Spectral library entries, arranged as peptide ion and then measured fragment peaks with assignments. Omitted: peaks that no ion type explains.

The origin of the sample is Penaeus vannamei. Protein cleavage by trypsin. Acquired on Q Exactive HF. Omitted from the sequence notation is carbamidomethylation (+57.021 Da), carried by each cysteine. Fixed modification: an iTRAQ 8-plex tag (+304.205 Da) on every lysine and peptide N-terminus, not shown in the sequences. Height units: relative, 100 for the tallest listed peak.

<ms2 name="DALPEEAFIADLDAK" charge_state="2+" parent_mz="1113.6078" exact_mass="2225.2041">
<peakList>
  <p MZ="227.10" i="5" ann="internal PE"/>
  <p MZ="356.14" i="9" ann="internal PEE"/>
  <p MZ="420.24" i="94" ann="b1"/>
  <p MZ="427.18" i="8" ann="internal PEEA"/>
  <p MZ="451.31" i="27" ann="y1"/>
  <p MZ="463.28" i="14" ann="a2"/>
  <p MZ="491.27" i="100" ann="b2"/>
  <p MZ="522.35" i="46" ann="y2"/>
  <p MZ="574.25" i="7" ann="internal PEEAF"/>
  <p MZ="576.36" i="33" ann="a3"/>
  <p MZ="604.36" i="94" ann="b3"/>
  <p MZ="637.38" i="10" ann="y3"/>
  <p MZ="750.46" i="17" ann="y4"/>
  <p MZ="830.45" i="7" ann="b5"/>
  <p MZ="865.49" i="6" ann="y5"/>
  <p MZ="936.53" i="10" ann="y6"/>
  <p MZ="959.50" i="10" ann="b6"/>
  <p MZ="1030.53" i="12" ann="b7"/>
  <p MZ="1177.60" i="11" ann="b8"/>
  <p MZ="1290.69" i="5" ann="b9"/>
  <p MZ="1476.75" i="4" ann="b11"/>
  <p MZ="1622.85" i="13" ann="y12"/>
</peakList>
</ms2>
Posterior probability: 99%

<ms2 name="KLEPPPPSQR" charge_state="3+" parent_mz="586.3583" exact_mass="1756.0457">
<peakList>
  <p MZ="175.12" i="65" ann="y1"/>
  <p MZ="341.19" i="29" ann="y6++"/>
  <p MZ="369.26" i="69" ann="b1++"/>
  <p MZ="425.80" i="36" ann="b2++"/>
  <p MZ="490.32" i="96" ann="b3++"/>
  <p MZ="584.32" i="22" ann="y5"/>
  <p MZ="681.37" i="28" ann="y6"/>
  <p MZ="778.42" i="100" ann="y7"/>
</peakList>
</ms2>
Posterior probability: 99%